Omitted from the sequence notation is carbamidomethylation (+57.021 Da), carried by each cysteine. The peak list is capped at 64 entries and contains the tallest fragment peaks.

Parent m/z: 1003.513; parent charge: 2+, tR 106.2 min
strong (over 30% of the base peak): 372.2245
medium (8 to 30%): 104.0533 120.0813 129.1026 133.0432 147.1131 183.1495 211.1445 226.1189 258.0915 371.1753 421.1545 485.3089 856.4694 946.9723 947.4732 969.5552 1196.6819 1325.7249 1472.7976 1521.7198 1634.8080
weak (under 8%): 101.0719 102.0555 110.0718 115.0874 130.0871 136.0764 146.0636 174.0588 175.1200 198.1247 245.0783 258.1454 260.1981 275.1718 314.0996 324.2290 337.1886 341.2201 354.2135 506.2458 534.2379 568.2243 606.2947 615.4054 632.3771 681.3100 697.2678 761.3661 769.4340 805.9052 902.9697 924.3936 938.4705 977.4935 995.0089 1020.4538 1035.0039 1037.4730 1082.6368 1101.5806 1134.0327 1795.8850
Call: LPCYFENLLSHFLPQK (99%)
Modifications: only the fixed ones
Calculated monoisotopic mass: 2005.0132 Da
From protein: NmrA-like family domain-containing protein 1 (NMRAL1, Q9HBL8)
Species: Homo sapiens
Observed mass: 2005.011 Da
Order not shown by the fragments: none
Marked peaks:
immonium Q: 101.0719
immonium E: 102.0555
immonium H: 110.0718
immonium F: 120.0813
y(1)-H2O: 129.1026
y(1)-NH3: 130.0871
immonium C(cam): 133.0432
immonium Y: 136.0764
y(1): 147.1131
a(2): 183.1495
int(PQ-CO): 198.1247
b(2): 211.1445
int(PQ): 226.1189
int(PC): 258.0915
y(2)-NH3: 258.1454
y(2): 275.1718
int(NLL): 341.2201
y(3)-H2O: 354.2135
b(3): 371.1753
y(3): 372.2245
int(PCY): 421.1545
y(4): 485.3089
a(4): 506.2458
b(4): 534.2379
int(PCYF): 568.2243
y(5): 632.3771
b(5): 681.3100
int(PCYFE): 697.2678
b(12)(2+): 761.3661
y(6): 769.4340
y(7): 856.4694
b(7): 924.3936
y(15)(2+): 946.9723
y(15)(2+)+i: 947.4732
y(8): 969.5552
parent-NH3(2+): 995.0089
b(8)-NH3: 1020.4538
b(8): 1037.4730
y(9): 1082.6368
y(10): 1196.6819
y(11): 1325.7249
y(12): 1472.7976
b(12): 1521.7198
b(13): 1634.8080
y(14): 1795.8850

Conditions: Sampled organism(s): Homo sapiens. Sample details: material: bladder tissue; method: LC-MS/MS, Q Exactive HF. Protease used: trypsin. Fragmentation was carried out by HCD.